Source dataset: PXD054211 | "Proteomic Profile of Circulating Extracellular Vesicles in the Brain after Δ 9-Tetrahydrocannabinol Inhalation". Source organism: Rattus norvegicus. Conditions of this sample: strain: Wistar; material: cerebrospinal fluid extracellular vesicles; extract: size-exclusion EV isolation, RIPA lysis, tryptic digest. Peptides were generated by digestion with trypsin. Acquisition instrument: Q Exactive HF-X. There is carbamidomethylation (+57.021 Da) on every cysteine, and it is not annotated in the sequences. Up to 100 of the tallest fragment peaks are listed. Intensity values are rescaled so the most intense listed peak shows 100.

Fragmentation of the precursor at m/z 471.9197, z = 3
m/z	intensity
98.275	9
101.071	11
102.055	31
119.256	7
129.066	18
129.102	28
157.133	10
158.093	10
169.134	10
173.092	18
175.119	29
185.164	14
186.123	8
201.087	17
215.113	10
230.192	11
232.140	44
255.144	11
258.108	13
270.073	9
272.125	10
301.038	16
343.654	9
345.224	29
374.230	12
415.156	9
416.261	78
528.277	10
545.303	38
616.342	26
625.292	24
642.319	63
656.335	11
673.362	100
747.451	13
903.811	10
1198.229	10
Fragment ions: GA-CO internal 101.071 | immonium E 102.055 | GA internal 129.066 | y1-NH3 158.093 | AE-CO internal 173.092 | y1 175.119 | AE internal 201.087 | y2-NH3 215.113 | y2 232.140 | GAE internal 258.108 | AEA internal 272.125 | y3 345.224 | NADN internal 415.156 | y4 416.261 | b5 528.277 | y5 545.303 | y6 616.342 | b6-NH3 625.292 | b6 642.319 | y7-NH3 656.335 | y7 673.362
Top candidate: KVNADNVGAEALGR - 99%
Molecular formula: C58H100N20O21
Backbone bonds with an ion: 9 of 13
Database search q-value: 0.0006
Organism: Rattus norvegicus
Cleavage: one end was not made by the enzyme